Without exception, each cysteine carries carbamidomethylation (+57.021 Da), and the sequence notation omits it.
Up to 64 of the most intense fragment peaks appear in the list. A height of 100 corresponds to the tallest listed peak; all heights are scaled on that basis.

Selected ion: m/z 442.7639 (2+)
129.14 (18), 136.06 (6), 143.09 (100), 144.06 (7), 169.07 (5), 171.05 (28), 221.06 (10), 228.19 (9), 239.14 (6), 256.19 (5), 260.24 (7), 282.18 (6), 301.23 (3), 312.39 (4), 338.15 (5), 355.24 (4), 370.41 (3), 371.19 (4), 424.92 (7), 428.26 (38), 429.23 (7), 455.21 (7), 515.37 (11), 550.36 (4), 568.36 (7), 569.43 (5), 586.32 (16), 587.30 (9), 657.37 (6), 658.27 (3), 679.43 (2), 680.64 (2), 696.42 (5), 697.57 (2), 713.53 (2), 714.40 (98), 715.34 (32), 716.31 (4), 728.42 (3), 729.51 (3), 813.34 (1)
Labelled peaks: 260.24 is y2 +LK, 428.26 is y4 +PA, 515.37 is y5 +S, 586.32 is y6 +A, 657.37 is y7 +A, 714.40 is y8 +G, 171.05 is b2 +AV, 228.19 is b3 +G, 129.14 is y1-H2O, 568.36 is y6-H2O, 696.42 is y8-H2O, 282.18 is b4-NH3, 143.09 is a2, 658.27 is y7 isotope, 697.57 is y8-H2O isotope, 715.34 is y8 isotope
Sequence: AVGAASPALK (prob. 0.99)
Mods: none
Chemical formula: C39H69N11O12
Monoisotopic mass: 883.5127 Da
Error: +0.6 ppm
From protein: Apolipoprotein Bb, tandem duplicate 1 isoform X1 (apobb.1, A0A8M2B7H0)
Taxon: Danio rerio
Termini: one end was not made by the enzyme
Order not shown by the fragments: A1-V2, P7-A8, L9-K10

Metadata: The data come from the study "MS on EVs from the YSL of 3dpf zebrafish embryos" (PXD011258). Sample from Danio rerio. Embryos dissociated with collagenase I; exosomes isolated from supernatant by ultracentrifugation; GFP-trap enrichment; nanoLC C18 100 min gradient on Orbitrap Fusion, HCD with ion trap MS2. Recorded for this sample: material: extracellular vesicles. enzyme=trypsin. Tandem mass spectra were obtained on LTQ Orbitrap by means of HCD fragmentation. Fragment masses are of low resolution, good to about 0.5 m/z.